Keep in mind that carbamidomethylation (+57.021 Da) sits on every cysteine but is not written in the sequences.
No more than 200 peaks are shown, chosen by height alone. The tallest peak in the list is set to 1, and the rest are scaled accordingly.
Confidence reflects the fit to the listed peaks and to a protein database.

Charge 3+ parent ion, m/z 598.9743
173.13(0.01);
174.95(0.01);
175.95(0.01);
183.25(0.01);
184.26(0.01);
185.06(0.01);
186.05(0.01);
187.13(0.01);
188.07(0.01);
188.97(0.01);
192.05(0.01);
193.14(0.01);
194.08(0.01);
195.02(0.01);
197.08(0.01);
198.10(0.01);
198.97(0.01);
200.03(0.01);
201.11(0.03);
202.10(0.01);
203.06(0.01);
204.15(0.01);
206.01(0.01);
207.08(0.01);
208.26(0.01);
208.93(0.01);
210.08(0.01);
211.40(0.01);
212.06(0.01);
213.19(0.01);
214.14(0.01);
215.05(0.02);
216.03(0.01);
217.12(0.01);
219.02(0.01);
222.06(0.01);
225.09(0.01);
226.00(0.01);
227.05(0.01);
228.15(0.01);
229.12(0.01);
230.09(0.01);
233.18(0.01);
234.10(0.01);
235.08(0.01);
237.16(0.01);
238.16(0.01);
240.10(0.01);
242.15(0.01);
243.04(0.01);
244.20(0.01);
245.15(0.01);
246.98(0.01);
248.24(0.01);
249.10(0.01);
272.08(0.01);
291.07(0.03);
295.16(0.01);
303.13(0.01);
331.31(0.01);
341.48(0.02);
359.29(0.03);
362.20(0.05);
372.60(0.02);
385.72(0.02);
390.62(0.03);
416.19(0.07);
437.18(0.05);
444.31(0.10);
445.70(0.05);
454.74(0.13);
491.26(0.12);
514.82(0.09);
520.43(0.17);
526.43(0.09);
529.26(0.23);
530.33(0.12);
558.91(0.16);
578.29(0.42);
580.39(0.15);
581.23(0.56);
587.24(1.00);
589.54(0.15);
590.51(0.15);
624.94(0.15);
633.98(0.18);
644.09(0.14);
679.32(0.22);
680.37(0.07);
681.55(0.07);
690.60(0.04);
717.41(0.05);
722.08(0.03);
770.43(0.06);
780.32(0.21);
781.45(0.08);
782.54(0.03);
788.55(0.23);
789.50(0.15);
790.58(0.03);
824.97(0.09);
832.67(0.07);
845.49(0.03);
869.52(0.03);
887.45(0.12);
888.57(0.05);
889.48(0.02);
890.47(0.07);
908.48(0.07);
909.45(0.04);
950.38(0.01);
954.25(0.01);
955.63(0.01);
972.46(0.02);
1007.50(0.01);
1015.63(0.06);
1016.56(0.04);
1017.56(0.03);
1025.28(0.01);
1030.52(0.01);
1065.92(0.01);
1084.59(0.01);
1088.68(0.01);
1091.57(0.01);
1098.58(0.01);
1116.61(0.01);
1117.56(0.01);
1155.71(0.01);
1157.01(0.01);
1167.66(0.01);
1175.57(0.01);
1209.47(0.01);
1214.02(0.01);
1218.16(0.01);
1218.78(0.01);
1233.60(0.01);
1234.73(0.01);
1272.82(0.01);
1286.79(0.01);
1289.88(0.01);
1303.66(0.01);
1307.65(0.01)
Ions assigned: {"362.20": "y3", "491.26": "y4", "578.29": "y5", "679.32": "y6", "780.32": "y7", "390.62": "y7²⁺", "908.48": "y8", "454.74": "y8²⁺", "633.98": "y12²⁺", "690.60": "y13²⁺", "201.11": "b2", "416.19": "b4", "529.26": "b5", "717.41": "b7", "788.55": "b8", "887.45": "b9", "444.31": "b9²⁺", "1015.63": "b10", "558.91": "b11²⁺", "824.97": "b16²⁺", "890.47": "y8-H2O", "445.70": "y8-H2O²⁺", "581.23": "y11-H2O²⁺", "624.94": "y12-H2O²⁺", "770.43": "b8-H2O", "385.72": "b8-H2O²⁺", "869.52": "b9-H2O", "644.09": "b13-H2O²⁺", "680.37": "y6+i", "781.45": "y7+i", "789.50": "b8+i", "888.57": "b9+i", "909.45": "y8+i", "1016.56": "b10+i"}
Matches:
- LSSQISTAVQTTSENTK: about even
- LSSQLSTAVQTTSENTK: about even
Measured neutral mass: 1793.901 Da

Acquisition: The sample is from Populus tremula x Populus alba. Sample details: strain: INRA 717-1B4; material: leaf; extract: chitin bead affinity pull-down, SDS-PAGE gel slice in-gel tryptic digest. The proteins had been digested by trypsin. Acquired on LTQ Orbitrap Velos. Fragment tolerance: 0.5 m/z.